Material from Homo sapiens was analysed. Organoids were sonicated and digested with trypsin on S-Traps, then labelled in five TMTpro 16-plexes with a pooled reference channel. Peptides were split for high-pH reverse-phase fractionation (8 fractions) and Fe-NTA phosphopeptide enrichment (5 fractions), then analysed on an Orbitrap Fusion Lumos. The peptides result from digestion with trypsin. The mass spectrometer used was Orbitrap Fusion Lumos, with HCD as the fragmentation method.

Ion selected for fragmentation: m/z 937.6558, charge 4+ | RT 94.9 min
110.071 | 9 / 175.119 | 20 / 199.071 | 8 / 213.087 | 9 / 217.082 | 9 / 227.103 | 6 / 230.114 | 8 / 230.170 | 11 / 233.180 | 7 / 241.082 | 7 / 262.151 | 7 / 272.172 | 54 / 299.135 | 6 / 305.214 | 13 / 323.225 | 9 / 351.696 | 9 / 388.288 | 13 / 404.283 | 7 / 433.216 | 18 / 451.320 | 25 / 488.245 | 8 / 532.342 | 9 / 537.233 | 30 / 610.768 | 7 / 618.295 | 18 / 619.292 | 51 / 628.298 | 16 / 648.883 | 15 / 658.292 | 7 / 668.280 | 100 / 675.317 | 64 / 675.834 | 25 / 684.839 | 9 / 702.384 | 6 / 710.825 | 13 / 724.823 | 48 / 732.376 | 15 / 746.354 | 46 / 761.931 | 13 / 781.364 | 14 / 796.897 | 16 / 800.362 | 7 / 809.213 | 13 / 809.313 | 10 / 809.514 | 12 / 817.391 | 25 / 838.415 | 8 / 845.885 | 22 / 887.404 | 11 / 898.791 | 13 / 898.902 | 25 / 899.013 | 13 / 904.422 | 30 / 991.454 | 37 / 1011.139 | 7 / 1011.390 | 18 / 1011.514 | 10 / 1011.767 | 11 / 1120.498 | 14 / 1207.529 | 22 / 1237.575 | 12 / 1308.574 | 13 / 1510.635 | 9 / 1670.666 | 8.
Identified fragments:
175.119: y1 +R
262.151: y2 +S
433.216: y4 +GN
618.295: y6 +GQ
675.317: y7 +G
746.354: y8 +A
817.391: y9 +A
904.422: y10 +S
991.454: y11 +S
1120.498: y12 +E
1207.529: y13 +S
1308.574: y14 +T
1510.635: y16 +SD
1670.666: y17 +C[Carbamidomethyl]
800.362: b4
537.233: b7^2 +ASD
610.768: b8^2 +F
668.280: b9^2 +D
724.823: b10^2 +L
781.364: b11^2 +L
845.885: b12^2 +E
658.292: y7-17
887.404: y10-17
702.384: b4-98
351.696: b4-98^2
488.245: b7-98^2
1237.575: b9-98
619.292: b9-98^2
675.834: b10-98^2
732.376: b11-98^2
796.897: b12-98^2
199.071: int. DT-18
217.082: int. DT
230.114: int. TQ
305.214: cleaved tag
Peptide call: [TMTpro]-RGS[Phospho]DASDFDLLETQSAC[Carbamidomethyl]SDTSESSAAGGQGNSR, 95%
Elemental formula: C138[13C]7H233N44[15N]2O66PS; Error: +0.5 ppm; Intensity explained: 67%; Bond coverage: 21 of 32; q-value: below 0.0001; From protein: Microtubule-actin cross-linking factor 1, isoforms 6/7 (MACF1, O94854); Residues: 3455-3487; Organism: Homo sapiens; Order taken from the database: R1-D4, A5-D7, T13-A16, S18-D19, G28-Q29, G30-N31